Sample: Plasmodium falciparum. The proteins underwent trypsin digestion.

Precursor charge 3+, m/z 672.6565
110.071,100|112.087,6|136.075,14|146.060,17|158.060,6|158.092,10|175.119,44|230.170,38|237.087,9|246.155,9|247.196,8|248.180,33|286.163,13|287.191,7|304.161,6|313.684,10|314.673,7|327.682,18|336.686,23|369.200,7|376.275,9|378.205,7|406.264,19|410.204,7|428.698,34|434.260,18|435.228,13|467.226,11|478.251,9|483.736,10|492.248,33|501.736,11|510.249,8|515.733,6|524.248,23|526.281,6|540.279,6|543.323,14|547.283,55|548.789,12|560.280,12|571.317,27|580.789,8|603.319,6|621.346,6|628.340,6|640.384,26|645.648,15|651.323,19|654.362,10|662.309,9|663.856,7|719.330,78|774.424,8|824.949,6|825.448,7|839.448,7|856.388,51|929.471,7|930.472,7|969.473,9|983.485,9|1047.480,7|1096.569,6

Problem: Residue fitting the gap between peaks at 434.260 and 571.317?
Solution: A gap of 137.057 fits histidine (H), residue mass 137.059.

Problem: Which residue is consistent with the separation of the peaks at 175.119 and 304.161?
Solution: Gap 129.042: glutamate (E), residue mass 129.043.

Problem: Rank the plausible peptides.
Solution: [+229.1629]-GFHTM[+15.9949]NNLHGDGVSER 0.99

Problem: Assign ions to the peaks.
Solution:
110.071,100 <immonium H>|112.087,6 <immonium R-NH3>|136.075,14 <unassigned>|146.060,17 <unassigned>|158.060,6 <unassigned>|158.092,10 <y1-NH3>|175.119,44 <y1>|230.170,38 <cleaved tag>|237.087,9 <unassigned>|246.155,9 <unassigned>|247.196,8 <unassigned>|248.180,33 <unassigned>|286.163,13 <b3 2+>|287.191,7 <b1>|304.161,6 <y2>|313.684,10 <unassigned>|314.673,7 <unassigned>|327.682,18 <b4-H2O 2+>|336.686,23 <b4 2+>|369.200,7 <unassigned>|376.275,9 <unassigned>|378.205,7 <unassigned>|406.264,19 <a2>|410.204,7 <b5 2+>|428.698,34 <y8 2+>|434.260,18 <b2>|435.228,13 <unassigned>|467.226,11 <b6 2+>|478.251,9 <unassigned>|483.736,10 <unassigned>|492.248,33 <unassigned>|501.736,11 <unassigned>|510.249,8 <unassigned>|515.733,6 <b7-NH3 2+>|524.248,23 <b7 2+>|526.281,6 <unassigned>|540.279,6 <unassigned>|543.323,14 <a3>|547.283,55 <y5>|548.789,12 <unassigned>|560.280,12 <unassigned>|571.317,27 <b3>|580.789,8 <b8 2+>|603.319,6 <unassigned>|621.346,6 <unassigned>|628.340,6 <unassigned>|640.384,26 <unassigned>|645.648,15 <unassigned>|651.323,19 <parent-CH4SO 3+>|654.362,10 <unassigned>|662.309,9 <y6>|663.856,7 <unassigned>|719.330,78 <y7>|774.424,8 <unassigned>|824.949,6 <unassigned>|825.448,7 <unassigned>|839.448,7 <unassigned>|856.388,51 <y8>|929.471,7 <unassigned>|930.472,7 <unassigned>|969.473,9 <y9>|983.485,9 <b7-CH4SO>|1047.480,7 <b7>|1096.569,6 <b8-CH4SO>

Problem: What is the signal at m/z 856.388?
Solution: That's y8 at m/z 856.388, in other words the last 8 residues (HGDGVSER), charge 1+.

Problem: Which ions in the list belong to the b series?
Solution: b1, b2, b3, b4, b5, b6, b7 and b8.